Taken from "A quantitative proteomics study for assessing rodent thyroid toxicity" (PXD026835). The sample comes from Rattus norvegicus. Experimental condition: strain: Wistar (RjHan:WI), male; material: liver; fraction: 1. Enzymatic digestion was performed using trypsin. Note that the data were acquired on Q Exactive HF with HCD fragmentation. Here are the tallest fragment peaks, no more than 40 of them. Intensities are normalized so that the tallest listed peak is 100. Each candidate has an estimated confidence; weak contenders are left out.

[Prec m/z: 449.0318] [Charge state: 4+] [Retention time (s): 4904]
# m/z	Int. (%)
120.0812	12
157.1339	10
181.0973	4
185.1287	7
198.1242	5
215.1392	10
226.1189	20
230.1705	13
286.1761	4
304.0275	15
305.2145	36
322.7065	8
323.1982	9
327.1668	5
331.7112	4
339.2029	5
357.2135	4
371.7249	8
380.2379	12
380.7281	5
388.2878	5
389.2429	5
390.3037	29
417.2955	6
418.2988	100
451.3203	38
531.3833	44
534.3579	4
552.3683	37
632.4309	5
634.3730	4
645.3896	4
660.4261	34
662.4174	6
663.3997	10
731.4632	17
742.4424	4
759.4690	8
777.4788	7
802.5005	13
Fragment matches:
* 157.1339 = internal AI-CO
* 185.1287 = internal AI
* 198.1242 = internal PQ-CO
* 215.1392 = internal IT
* 226.1189 = internal PQ
* 286.1761 = internal AIT
* 305.2145 = cleaved tag
* 327.1668 = internal TPQ
* 331.7112 = y3-H2O++
* 357.2135 = internal AAIT
* 380.2379 = y4-H2O++
* 380.7281 = y4-NH3++
* 389.2429 = y4++
* 390.3037 = a1+
* 418.2988 = b1+
* 451.3203 = y1+
* 531.3833 = b2+
* 534.3579 = y2-H2O+
* 552.3683 = y2+
* 632.4309 = a3+
* 660.4261 = b3+
* 662.4174 = y3-H2O+
* 663.3997 = y3-NH3+
* 731.4632 = b4+
* 759.4690 = y4-H2O+
* 777.4788 = y4+
* 802.5005 = b5+
Plausible peptides:
- (tmtpro)-LLEAAITPQTK(tmtpro) [0.99]
Modified residues: a TMTpro tag on the N-terminus and a TMTpro tag on K11
Formula: C69[13C]14H143N15[15N]4O23
Intensity explained: 83%
Backbone bonds with an ion: 8 of 10
Protein match: Cystathionine gamma-lyase (Cth, P18757)
Position in protein: 141-151
Observed mass: 1792.098 Da
Stretches of unproven order: I6-T7, P8-Q9